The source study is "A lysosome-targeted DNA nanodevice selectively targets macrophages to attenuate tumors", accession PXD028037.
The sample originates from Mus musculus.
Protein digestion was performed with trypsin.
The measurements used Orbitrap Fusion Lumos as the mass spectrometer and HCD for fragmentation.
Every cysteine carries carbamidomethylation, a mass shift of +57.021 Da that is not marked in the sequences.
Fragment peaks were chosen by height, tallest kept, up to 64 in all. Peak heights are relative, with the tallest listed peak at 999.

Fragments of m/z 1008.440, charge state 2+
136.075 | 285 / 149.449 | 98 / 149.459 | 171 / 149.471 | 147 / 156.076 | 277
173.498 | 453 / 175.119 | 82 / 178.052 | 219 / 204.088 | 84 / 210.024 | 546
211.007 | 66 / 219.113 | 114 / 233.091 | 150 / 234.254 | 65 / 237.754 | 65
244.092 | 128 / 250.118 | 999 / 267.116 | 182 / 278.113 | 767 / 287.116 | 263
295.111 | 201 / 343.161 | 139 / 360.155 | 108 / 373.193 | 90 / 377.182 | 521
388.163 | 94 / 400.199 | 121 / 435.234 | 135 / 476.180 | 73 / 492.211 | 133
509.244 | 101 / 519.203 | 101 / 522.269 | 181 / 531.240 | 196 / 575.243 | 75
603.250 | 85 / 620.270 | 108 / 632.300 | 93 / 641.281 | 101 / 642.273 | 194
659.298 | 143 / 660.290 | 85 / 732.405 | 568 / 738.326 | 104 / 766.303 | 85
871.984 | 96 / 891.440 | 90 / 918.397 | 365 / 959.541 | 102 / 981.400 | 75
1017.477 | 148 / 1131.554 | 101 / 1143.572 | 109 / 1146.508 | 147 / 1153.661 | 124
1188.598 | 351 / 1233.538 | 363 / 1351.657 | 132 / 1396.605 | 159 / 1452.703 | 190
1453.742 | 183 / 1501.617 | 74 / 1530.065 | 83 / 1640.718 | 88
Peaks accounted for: 156.076 (y1+ +H) | 287.116 (y2+ +M) | 400.199 (y3+ +L) | 531.240 (y4+ +M) | 659.298 (y5+ +Q) | 918.397 (y7+ +CV) | 1017.477 (y8+ +V) | 509.244 (y8++) | 1146.508 (y9+ +E) | 1233.538 (y10+ +S) | 1396.605 (y11+ +Y) | 278.113 (b2+ +NY) | 377.182 (b3+ +V) | 492.211 (b4+ +D) | 620.270 (b5+ +Q) | 642.273 (y5-NH3+) | 360.155 (b3-NH3+) | 766.303 (b6-NH3+) | 981.400 (b8-H2O+) | 250.118 (a2+) | 244.092 (internal DQ) | 343.161 (internal VDQ) | 373.193 (internal QML) | 388.163 (internal CVQ) | 476.180 (internal SEVC) | 519.203 (internal CVQM) | 136.075 (Y immonium)
Peptide call: NYVDQYSEVCVQMLMH, near certain, 99%
Modifications: only the fixed ones; Chemical formula: C86H130N22O28S3; Calculated mass: 2014.8587 Da; Intensity explained: 52%; Protein match: Prosaposin (Psap, Q61207); Organism: Mus musculus; Precursor neutral mass: 2014.865 Da